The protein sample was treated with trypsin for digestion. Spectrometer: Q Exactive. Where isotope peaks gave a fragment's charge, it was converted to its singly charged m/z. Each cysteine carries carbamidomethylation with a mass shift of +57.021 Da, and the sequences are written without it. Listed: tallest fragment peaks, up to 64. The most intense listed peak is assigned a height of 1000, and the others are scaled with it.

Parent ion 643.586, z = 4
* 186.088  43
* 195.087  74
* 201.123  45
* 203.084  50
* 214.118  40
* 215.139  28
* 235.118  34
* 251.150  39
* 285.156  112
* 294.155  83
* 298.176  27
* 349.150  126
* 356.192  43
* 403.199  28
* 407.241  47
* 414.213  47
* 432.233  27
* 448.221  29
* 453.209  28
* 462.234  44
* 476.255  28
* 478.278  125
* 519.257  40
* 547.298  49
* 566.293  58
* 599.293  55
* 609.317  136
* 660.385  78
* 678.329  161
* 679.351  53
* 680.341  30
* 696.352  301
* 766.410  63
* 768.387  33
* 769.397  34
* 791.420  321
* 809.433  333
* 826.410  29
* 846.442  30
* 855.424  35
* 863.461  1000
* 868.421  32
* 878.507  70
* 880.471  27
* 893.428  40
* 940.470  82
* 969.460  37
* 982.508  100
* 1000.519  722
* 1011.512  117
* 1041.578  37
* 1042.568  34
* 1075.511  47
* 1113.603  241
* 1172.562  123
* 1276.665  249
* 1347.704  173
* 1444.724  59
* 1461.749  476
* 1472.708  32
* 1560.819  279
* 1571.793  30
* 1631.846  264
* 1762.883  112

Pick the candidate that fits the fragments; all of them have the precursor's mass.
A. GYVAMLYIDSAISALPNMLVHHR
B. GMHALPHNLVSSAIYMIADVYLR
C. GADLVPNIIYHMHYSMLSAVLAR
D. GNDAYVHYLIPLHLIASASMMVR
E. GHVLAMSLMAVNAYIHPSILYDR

Option E.

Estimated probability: 98%
Peaks accounted for: internal NA (186.088); b2 (195.087); internal SL (201.123); internal AM (203.084); internal VN (214.118); internal HP (235.118); internal IH (251.150); internal AVN (285.156); b3 (294.155); internal PSI (298.176); internal NAY (349.150); internal AVNA (356.192); internal LAMS (403.199); b4 (407.241); internal YIH (414.213); y7++ (432.233); internal VNAY (448.221); y3 (453.209); internal NAYI (462.234); b5 (478.278); y4 (566.293); b6 (609.317); b7 (696.352); y6 (766.410); b8-H2O (791.420); b8 (809.433); y7-NH3 (846.442); y7 (863.461); b9 (940.470); y8-H2O (982.508); y8 (1000.519); b10 (1011.512); y9 (1113.603); y10 (1276.665); y11 (1347.704); y12-NH3 (1444.724); y12 (1461.749); y13 (1560.819); b15 (1571.793); y14 (1631.846); y15 (1762.883)